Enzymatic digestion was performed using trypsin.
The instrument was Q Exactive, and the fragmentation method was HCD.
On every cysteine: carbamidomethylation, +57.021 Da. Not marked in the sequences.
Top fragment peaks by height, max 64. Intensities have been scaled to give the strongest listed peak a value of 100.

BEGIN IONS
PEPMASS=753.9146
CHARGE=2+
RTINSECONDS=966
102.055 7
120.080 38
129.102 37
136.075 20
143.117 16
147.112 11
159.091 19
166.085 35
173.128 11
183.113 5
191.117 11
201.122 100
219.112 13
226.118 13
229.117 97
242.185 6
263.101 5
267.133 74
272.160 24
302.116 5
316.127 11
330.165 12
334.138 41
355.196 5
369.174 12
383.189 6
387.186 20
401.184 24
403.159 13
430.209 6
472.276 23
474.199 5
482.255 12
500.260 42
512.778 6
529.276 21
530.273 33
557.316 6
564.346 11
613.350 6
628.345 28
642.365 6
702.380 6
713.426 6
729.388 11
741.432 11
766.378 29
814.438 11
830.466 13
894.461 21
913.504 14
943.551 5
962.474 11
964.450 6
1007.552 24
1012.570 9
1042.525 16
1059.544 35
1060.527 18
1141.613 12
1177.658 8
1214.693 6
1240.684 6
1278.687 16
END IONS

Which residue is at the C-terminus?
That is phenylalanine (F).

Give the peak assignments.
  166.085 y1 +F
  267.133 y2 +T
  766.378 y7
  894.461 y8 +K
  1007.552 y9 +I
  1177.658 y11 +GI
  1278.687 y12 +T
  229.117 b2 +VE
  330.165 b3 +T
  387.186 b4 +G
  500.260 b5 +I
  613.350 b6 +I
  741.432 b7 +K
  1141.613 b11
  1240.684 b12 +V
  702.380 y7-CH4SO
  943.551 y9-CH4SO
  369.174 b4-H2O
  482.255 b5-H2O
  512.778 b10-H2O(2+)
  201.122 a2
  472.276 a5
  242.185 IK internal
  272.160 TGI internal
  302.116 PGM[Oxidation] internal
  401.184 PGM[Oxidation]V internal
  430.209 KPGM[Oxidation] internal
  102.055 Imm-E
  120.080 Imm-F

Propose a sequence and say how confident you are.
VETGIIKPGM[Oxidation]VVTF - very strong

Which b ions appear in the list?
b2, b3, b4, b5, b6, b7, b11 and b12.